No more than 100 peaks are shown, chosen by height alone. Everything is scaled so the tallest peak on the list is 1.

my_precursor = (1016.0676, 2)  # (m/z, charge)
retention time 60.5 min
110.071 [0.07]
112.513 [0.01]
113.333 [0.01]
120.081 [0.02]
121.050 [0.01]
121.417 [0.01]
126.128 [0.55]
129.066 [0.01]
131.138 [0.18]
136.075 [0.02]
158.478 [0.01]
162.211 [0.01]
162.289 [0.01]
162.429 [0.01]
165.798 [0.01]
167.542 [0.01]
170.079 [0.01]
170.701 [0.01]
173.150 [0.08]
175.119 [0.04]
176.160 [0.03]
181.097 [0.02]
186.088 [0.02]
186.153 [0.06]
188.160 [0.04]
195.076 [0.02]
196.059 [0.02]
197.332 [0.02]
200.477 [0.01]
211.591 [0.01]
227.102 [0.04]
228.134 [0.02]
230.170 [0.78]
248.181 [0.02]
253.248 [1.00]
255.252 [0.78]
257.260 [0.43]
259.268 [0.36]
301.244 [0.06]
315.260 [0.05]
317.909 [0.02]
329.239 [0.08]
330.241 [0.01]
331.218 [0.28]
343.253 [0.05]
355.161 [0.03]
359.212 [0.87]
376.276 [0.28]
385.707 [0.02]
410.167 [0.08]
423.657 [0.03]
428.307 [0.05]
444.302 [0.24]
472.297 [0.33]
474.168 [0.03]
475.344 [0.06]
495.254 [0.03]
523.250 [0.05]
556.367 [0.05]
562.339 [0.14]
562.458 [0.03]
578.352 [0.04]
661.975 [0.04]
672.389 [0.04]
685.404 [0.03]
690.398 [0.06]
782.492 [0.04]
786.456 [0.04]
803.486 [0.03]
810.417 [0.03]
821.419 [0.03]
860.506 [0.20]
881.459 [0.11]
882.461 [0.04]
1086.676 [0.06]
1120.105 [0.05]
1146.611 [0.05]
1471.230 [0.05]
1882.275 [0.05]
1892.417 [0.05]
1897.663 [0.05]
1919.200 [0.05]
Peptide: (+229.16)-EIPM(+15.99)NDLIGLQGEK(+229.16) (firm)
Formula: C83[13C]8H153N19[15N]2O28S
Monoisotopic mass: 2030.1124 Da
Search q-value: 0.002
Taxon: Pisum sativum
Neutral mass: 2030.121 Da
Stretches of unproven order: P3-D6, G12-E13
What each peak is:
mz,ion
126.128,tag reporter
131.138,tag reporter
230.170,tag ion
331.218,a(1)
359.212,b(1)
376.276,y(1)
444.302,a(2)
472.297,b(2)
474.168,int PM(+15.99)ND
562.339,y(3)
672.389,y(4)-H2O
690.398,y(4)
786.456,y(5)-NH3
803.486,y(5)
860.506,y(6)
881.459,b(6)-CH4SO
882.461,b(6)-CH4SO isotope
1086.676,y(8)

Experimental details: This sample is of Lathyrus oleraceus subsp. oleraceus origin. Experimental condition: material: seed protein isolate. The digestion used trypsin. Acquisition was done on Q Exactive.